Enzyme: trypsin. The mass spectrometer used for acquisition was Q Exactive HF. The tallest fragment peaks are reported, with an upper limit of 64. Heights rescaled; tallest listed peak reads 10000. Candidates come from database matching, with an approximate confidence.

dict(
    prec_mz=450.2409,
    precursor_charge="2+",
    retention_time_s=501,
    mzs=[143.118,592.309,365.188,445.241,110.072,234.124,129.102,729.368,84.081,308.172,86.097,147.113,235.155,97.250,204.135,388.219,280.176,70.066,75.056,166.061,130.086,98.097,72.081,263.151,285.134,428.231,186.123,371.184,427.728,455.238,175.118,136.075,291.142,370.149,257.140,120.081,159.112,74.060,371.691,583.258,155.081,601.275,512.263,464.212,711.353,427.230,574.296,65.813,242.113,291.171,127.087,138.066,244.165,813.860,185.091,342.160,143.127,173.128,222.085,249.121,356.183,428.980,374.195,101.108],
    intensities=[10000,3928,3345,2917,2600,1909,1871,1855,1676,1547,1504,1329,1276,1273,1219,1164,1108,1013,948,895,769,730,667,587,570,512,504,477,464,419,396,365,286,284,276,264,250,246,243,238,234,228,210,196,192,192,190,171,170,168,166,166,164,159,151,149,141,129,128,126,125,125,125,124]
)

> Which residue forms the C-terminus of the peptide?
K, that is, lysine.

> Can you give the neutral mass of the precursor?
The neutral mass is 898.467 Da, from (m/z − 1.00728) × 2.

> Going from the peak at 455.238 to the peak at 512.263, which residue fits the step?
That is a gap of 57.025, so it matches glycine (G) (residue mass 57.021).

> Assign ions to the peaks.
mz,ion
147.113,y1
204.135,y2
388.219,y4
445.241,y5
592.309,y6
729.368,y7
365.188,y7²⁺
308.172,b2
455.238,b3
512.263,b4
129.102,y1-H2O
130.086,y1-NH3
186.123,y2-H2O
427.230,y5-H2O
574.296,y6-H2O
711.353,y7-H2O
356.183,y7-H2O²⁺
143.118,a1
280.176,a2
127.087,int GP-CO
155.081,int GP
185.091,int PS
242.113,int GPS
257.140,int HF-CO
285.134,int HF
70.066,Imm-P
84.081,Imm-K-NH3
86.097,Imm-L/I
101.108,Imm-K
110.072,Imm-H
120.081,Imm-F

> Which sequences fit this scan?
- (cam)-IHFGPSGK (0.90)

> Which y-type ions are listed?
y1, y2, y4, y5, y6 and y7.

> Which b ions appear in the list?
b2, b3 and b4.

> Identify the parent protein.
Myosin heavy chain isoform L (Mhc, A0A1B1NJ80, Locusta migratoria), residues 252 to 259; number of other genes with the same peptide: 1.

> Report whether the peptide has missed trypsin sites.
No, none.